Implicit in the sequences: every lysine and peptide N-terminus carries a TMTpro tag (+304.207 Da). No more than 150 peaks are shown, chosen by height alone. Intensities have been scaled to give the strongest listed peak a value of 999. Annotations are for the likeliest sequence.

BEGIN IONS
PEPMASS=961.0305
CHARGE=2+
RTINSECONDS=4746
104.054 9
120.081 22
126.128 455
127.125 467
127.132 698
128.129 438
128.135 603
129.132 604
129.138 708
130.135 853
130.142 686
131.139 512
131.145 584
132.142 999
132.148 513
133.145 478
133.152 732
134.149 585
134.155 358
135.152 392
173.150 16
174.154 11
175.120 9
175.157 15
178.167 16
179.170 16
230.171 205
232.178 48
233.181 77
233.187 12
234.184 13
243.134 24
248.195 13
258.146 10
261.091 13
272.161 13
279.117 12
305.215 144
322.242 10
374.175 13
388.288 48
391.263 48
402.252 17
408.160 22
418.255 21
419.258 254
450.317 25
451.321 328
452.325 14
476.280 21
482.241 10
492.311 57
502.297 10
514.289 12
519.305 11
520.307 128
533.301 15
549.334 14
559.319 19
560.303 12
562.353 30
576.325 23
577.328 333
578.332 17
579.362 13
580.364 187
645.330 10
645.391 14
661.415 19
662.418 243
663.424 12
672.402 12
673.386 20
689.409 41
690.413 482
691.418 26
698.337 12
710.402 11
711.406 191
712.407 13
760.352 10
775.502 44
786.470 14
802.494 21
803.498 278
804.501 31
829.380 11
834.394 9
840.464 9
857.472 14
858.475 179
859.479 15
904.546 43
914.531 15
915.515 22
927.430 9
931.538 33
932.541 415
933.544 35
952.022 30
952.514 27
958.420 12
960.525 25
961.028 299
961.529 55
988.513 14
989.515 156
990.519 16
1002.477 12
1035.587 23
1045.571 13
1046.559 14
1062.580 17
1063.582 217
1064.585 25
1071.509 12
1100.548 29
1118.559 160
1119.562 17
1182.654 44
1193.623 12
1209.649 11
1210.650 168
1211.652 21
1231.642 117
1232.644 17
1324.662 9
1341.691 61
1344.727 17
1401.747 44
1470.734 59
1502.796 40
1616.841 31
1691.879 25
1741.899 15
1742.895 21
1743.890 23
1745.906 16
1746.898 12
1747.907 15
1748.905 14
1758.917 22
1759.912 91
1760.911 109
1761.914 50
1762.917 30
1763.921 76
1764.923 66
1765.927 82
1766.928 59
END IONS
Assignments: 451.32: y1+; 580.36: y2+; 711.41: y3+; 858.48: y4+; 989.52: y5+; 1118.56: y6+; 1231.64: y7+; 1344.73: y8+; 1401.75: y9+; 1502.80: y10+; 419.26: b1+; 520.31: b2+; 577.33: b3+; 690.41: b4+; 803.50: b5+; 932.54: b6+; 1063.58: b7+; 1210.65: b8+; 1341.69: b9+; 1470.73: b10+; 562.35: y2-H2O+; 840.46: y4-H2O+; 1100.55: y6-H2O+; 502.30: b2-H2O+; 559.32: b3-H2O+; 560.30: b3-NH3+; 672.40: b4-H2O+; 673.39: b4-NH3+; 786.47: b5-NH3+; 914.53: b6-H2O+; 915.52: b6-NH3+; 1045.57: b7-H2O+; 1046.56: b7-NH3+; 1193.62: b8-NH3+; 1324.66: b9-NH3+; 391.26: a1+; 492.31: a2+; 549.33: a3+; 662.42: a4+; 775.50: a5+; 904.55: a6+; 1035.59: a7+; 1182.65: a8+; 952.02: prec-H2O++; 961.03: prec++; 243.13: int IE; 261.09: int EM; 272.16: int TGI; 279.12: int MF; 374.18: int IEM; 408.16: int EMF; 104.05: Imm-M; 120.08: Imm-F; 305.22: whole tag; 126.13: reporter ion; 127.13: reporter ion; 127.13: reporter ion; 128.13: reporter ion; 128.14: reporter ion; 129.13: reporter ion; 129.14: reporter ion; 130.14: reporter ion; 130.14: reporter ion; 131.14: reporter ion; 131.15: reporter ion; 132.14: reporter ion; 132.15: reporter ion; 133.15: reporter ion; 133.15: reporter ion; 134.15: reporter ion; 134.16: reporter ion; 135.15: reporter ion; 452.33: y1+ isotope; 578.33: b3+ isotope; 663.42: a4+ isotope; 691.42: b4+ isotope; 712.41: y3+ isotope; 804.50: b5+ isotope; 859.48: y4+ isotope; 933.54: b6+ isotope; 961.53: prec++ isotope; 990.52: y5+ isotope; 1064.59: b7+ isotope; 1119.56: y6+ isotope; 1211.65: b8+ isotope; 1232.64: y7+ isotope
Best candidate: NTGIIEMFMEK, 0.99
Mods: only the fixed ones | Formula: C73[13C]14H143N15[15N]4O24S2 | Theoretical neutral mass: 1920.0346 Da | Precursor mass error: +6.2 ppm | Matched intensity: 90% | Protein match: Myomesin-1 (Myom1, Q62234) | Protein positions: 1279-1289 | Protein's organism: Mus musculus | Measured neutral mass: 1920.046 Da

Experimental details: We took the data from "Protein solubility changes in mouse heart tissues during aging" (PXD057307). The biological material was derived from Mus musculus. The sample: material: heart tissue; fraction: 31. Proteolytic enzyme: trypsin. Acquisition details: instrument Q Exactive HF, fragmentation HCD.